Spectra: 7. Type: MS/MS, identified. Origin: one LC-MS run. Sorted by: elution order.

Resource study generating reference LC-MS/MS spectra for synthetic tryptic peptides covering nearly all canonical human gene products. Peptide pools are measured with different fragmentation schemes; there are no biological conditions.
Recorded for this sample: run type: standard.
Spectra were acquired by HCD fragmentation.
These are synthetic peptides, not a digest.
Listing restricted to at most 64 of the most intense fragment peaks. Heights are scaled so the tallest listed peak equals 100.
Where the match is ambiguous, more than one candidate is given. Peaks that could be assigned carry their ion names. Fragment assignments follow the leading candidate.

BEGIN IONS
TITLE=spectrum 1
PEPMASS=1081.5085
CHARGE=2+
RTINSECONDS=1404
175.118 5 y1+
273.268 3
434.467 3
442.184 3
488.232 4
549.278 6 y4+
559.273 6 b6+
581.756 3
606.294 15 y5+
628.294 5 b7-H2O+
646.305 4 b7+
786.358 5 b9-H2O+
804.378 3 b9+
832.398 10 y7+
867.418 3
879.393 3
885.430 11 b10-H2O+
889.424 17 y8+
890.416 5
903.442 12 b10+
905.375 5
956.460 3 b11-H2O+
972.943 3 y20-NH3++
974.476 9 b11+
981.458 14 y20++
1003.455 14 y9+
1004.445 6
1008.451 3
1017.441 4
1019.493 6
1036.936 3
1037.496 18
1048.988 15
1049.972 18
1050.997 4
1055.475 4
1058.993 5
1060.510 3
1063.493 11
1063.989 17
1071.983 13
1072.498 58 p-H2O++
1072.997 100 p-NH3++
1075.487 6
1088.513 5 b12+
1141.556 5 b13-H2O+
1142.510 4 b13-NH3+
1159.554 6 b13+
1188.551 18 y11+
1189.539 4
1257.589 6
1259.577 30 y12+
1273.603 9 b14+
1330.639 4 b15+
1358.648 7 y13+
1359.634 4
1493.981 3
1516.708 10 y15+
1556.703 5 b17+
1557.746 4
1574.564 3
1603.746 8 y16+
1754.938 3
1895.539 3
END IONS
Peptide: VTGTAESGTVANANGPEGPNYR [0.99]

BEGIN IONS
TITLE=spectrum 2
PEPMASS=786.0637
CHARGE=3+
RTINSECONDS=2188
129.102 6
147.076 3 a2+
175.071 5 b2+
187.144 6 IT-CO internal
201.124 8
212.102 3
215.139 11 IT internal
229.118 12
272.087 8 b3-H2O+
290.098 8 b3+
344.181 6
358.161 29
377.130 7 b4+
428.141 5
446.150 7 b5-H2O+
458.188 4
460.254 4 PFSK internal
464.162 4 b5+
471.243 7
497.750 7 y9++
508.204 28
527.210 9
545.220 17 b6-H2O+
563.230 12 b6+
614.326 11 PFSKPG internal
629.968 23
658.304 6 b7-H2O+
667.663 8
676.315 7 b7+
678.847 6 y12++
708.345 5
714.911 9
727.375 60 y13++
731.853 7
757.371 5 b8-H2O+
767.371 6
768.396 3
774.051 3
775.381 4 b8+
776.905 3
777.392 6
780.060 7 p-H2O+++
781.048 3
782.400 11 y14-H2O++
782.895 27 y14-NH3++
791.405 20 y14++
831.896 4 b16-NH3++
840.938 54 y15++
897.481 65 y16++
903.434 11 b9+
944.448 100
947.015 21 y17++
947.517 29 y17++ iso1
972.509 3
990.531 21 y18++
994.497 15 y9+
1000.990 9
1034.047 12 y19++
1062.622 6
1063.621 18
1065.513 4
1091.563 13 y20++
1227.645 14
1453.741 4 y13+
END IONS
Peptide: SSDSSVIVQPFSKPGYITNSSR [0.90]

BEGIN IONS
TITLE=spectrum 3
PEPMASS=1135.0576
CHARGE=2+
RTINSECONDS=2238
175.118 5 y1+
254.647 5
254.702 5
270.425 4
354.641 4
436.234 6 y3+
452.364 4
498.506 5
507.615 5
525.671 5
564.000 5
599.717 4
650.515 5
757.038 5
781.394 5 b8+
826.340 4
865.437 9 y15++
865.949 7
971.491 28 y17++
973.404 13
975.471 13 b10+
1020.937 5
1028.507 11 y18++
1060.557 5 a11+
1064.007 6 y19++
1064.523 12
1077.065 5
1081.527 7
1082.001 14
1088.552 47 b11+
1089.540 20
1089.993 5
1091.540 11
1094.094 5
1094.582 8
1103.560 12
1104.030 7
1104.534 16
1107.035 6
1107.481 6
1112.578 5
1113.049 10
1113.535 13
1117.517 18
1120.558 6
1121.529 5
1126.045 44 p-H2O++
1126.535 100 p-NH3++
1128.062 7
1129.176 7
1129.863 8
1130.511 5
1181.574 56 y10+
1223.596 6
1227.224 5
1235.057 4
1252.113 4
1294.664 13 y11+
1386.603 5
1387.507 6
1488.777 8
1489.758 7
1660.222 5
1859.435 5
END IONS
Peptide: AAANPDLQGHLPSFQQSAFNR [0.90]

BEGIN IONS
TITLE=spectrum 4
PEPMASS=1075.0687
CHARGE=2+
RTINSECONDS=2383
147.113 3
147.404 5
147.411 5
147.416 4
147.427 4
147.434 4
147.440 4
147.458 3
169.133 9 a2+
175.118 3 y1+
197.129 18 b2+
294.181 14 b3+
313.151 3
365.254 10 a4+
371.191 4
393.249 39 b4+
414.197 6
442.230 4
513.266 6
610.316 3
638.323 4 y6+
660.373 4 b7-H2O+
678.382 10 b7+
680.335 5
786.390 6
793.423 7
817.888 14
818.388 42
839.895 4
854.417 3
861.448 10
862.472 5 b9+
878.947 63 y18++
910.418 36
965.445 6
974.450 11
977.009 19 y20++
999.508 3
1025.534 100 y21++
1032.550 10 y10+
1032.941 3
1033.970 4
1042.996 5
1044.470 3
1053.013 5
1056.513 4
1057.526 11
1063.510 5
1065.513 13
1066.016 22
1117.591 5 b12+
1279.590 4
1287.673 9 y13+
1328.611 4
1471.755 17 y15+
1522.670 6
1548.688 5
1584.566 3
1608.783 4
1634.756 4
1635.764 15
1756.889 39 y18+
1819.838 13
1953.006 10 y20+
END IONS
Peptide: VPPVPTSPSPASPSPITAGSFR [0.90]

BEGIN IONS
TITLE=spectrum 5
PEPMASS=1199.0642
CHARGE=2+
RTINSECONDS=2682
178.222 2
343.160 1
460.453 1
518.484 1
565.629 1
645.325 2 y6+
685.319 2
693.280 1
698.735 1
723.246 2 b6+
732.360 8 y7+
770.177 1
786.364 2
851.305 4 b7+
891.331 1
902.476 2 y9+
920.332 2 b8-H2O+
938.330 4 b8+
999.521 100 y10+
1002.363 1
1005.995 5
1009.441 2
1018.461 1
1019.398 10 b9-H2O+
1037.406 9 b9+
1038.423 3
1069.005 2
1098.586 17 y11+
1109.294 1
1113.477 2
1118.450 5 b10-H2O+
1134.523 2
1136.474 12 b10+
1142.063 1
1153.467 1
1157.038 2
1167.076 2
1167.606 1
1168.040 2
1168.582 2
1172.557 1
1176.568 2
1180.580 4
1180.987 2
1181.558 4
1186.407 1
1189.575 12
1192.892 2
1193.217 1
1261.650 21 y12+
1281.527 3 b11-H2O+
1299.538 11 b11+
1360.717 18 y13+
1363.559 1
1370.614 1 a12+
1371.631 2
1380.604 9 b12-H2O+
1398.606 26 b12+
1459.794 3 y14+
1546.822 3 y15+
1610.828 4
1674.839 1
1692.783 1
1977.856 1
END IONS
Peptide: DFSDEEQSVVYVPGISAEGNVR [0.90]

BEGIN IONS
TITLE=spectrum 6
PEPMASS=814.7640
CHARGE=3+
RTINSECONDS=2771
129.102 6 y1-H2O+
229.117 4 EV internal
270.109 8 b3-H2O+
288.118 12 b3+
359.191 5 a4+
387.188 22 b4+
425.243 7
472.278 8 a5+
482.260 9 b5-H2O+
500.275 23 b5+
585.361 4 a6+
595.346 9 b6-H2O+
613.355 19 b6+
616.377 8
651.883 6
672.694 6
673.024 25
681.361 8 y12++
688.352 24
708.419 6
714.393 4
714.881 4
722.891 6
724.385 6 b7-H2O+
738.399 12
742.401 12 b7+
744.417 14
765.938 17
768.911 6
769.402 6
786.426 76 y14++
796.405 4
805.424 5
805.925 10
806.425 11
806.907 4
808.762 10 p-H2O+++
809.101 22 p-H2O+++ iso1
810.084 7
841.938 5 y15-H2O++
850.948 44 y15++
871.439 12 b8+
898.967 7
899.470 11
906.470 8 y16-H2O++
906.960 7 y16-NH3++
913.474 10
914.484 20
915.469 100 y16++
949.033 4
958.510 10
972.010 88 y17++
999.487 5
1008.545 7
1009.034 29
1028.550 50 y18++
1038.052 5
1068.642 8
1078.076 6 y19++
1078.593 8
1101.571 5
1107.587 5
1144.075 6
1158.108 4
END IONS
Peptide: GTEVLLEEPLPLETARESPSFK [0.90]

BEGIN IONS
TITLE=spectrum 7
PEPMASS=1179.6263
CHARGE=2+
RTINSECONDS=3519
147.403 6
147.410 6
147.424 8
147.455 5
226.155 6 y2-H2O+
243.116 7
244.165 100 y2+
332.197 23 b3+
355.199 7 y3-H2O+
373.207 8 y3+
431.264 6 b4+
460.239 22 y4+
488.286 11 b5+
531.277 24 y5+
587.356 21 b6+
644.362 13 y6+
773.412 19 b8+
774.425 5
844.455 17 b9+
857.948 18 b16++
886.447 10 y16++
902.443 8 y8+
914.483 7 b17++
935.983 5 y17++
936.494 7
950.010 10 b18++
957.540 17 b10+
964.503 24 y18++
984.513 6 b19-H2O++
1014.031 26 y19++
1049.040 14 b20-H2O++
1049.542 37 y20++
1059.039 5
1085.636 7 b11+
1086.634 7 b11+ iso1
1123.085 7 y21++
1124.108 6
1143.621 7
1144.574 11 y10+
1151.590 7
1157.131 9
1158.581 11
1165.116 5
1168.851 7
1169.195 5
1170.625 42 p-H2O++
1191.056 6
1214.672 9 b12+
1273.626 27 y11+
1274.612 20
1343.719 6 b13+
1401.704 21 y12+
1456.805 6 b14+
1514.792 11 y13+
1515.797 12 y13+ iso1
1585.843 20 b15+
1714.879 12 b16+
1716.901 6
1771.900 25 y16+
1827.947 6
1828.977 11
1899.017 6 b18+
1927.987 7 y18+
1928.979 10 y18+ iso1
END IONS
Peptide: IFAVGVGEALKEELEEIASEPK [0.99]